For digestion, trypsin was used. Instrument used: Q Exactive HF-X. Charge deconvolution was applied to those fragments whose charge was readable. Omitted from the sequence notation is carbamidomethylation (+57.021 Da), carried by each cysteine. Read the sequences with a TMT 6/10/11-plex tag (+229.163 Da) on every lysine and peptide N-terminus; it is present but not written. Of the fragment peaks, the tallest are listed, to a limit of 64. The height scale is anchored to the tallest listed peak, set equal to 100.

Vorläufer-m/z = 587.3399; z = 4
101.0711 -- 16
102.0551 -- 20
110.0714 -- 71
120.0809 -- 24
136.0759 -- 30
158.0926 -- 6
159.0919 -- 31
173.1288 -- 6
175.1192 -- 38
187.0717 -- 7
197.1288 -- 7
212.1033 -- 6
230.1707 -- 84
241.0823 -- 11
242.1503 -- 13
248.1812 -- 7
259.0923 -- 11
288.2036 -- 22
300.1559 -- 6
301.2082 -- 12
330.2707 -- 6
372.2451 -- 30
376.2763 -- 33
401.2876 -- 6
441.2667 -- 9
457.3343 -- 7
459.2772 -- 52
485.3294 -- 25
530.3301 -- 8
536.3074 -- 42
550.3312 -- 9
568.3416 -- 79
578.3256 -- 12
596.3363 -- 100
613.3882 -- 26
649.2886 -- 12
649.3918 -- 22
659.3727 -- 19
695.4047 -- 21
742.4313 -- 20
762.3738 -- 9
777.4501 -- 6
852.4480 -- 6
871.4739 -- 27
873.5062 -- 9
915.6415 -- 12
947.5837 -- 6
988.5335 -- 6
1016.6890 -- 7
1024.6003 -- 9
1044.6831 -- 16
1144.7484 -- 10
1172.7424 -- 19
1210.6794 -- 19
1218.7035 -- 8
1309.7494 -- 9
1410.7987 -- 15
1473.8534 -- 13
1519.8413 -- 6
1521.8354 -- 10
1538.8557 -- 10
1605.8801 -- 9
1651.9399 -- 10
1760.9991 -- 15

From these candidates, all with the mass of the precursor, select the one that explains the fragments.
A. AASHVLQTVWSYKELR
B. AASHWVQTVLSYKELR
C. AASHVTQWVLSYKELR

Choose A, AASHVLQTVWSYKELR.

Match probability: 99%
Peaks accounted for: 596.3363 is b_4+, 230.1707 is tag ion, 568.3416 is a_4+, 110.0714 is Imm-H, 459.2772 is b_3+, 175.1192 is y_1+, 159.0919 is Imm-W, 372.2451 is b_2+, 136.0759 is Imm-Y, 288.2036 is y_2+, 695.4047 is b_5+, 102.0551 is Imm-E, 1210.6794 is y_7+, 101.0711 is Imm-Q, 1410.7987 is y_9+, 242.1503 is LQ internal, 578.3256 is b_4-H2O+, 301.2082 is b_1+, 1651.9399 is y_11+, 1538.8557 is y_10+, 1521.8354 is y_10-NH3+, 1309.7494 is y_8+, 1024.6003 is y_6+, 441.2667 is b_3-H2O+, 158.0926 is y_1-NH3+